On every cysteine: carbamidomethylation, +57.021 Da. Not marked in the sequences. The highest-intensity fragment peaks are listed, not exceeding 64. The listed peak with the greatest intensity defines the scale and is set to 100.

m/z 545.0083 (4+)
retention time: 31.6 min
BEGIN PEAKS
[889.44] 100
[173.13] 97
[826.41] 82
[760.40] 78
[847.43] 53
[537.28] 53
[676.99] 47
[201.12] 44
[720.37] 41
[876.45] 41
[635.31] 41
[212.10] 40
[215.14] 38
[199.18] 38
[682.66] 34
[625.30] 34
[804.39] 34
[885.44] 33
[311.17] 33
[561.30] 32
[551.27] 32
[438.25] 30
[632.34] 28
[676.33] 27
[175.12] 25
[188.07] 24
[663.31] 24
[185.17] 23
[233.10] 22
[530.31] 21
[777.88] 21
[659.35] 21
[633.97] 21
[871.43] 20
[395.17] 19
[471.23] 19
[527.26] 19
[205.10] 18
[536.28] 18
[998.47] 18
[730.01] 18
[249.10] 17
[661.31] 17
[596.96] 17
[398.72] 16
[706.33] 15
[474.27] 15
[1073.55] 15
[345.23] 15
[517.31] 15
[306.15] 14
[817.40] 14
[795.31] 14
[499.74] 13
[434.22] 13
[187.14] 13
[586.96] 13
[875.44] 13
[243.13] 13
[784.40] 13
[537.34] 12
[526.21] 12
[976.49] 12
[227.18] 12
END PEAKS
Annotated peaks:
175.12  y1 +R
474.27  y4 +PTT
561.30  y5 +S
676.33  y6 +D
804.39  y7 +Q
471.23  y8²⁺ +H
998.47  y9 +G
499.74  y9²⁺
635.31  y12²⁺ +GTL
720.37  y14²⁺ +GI
777.88  y15²⁺ +N(+0.98)
826.41  y16²⁺ +P
551.27  y16³⁺
596.96  y17³⁺ +H
682.66  y19³⁺ +EQ
526.21  b4
795.31  b7 +PN(+0.98)G
817.40  y16-H2O²⁺
233.10  a2
395.17  internal EQH
Likeliest peptide: MEQHPN(+0.98)GIGTLGHQDSPTTR
Confidence in the match: very strong
Modifications: deamidation on N6; Chemical formula: C89H141N29O33S; Mass error: +3.4 ppm; Explained intensity: 30%; Protein match: tRNA (uracil-5-)-methyltransferase homolog A (Trmt2a, G3HEQ2); Measured neutral mass: 2176.004 Da; Stretches of unproven order: E2-Q3, G9-L11, P17-T19

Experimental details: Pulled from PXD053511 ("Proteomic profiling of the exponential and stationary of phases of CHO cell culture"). Organism: Cricetulus griseus. Sample details: strain: CHO-K1GS (non-antibody producing); material: cell pellet; medium: CD FortiCHO with 4 mM L-glutamine; treatment: cycloheximide before harvest; dose: 100 µg/ml for 5 min; time: 96 h (exponential phase). Enzymatic digestion was performed using trypsin. The peptide ions were fragmented by HCD; the mass spectrometer was Orbitrap Eclipse.